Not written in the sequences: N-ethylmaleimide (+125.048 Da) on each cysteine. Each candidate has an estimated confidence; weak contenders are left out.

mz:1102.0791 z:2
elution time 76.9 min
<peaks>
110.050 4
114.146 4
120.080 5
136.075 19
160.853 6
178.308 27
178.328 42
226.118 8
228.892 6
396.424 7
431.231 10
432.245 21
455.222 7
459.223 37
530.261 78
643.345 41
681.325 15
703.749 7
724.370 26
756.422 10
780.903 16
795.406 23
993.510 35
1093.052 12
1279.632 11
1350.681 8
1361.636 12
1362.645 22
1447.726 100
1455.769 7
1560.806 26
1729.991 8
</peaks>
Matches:
1. (pyro)-QALYAILPASAQPTPPHTSTR (90%)
PTMs: cyclisation to pyroglutamate on the N-terminus; Explained intensity: 73%; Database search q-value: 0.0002; Precursor neutral mass: 2202.144 Da
Fragment ions: 136.075 is imm(Y), 226.118 is internal QP, 431.231 is a4, 455.222 is internal PASAQ, 459.223 is b4, 530.261 is b5, 643.345 is b6, 681.325 is y6-NH3, 724.370 is y14++, 756.422 is b7, 780.903 is y15++, 795.406 is y7, 993.510 is y9, 1093.052 is prec-H2O++, 1279.632 is y12, 1350.681 is y13, 1447.726 is y14, 1560.806 is y15

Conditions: Species listed for the study: Yarrowia lipolytica and Rhodotorula toruloides. Sample conditions: strain: IFO0880; material: cells; method: label-free data-dependent acquisition, Orbitrap Fusion Lumos. Enzyme: trypsin. The method of fragmentation was HCD.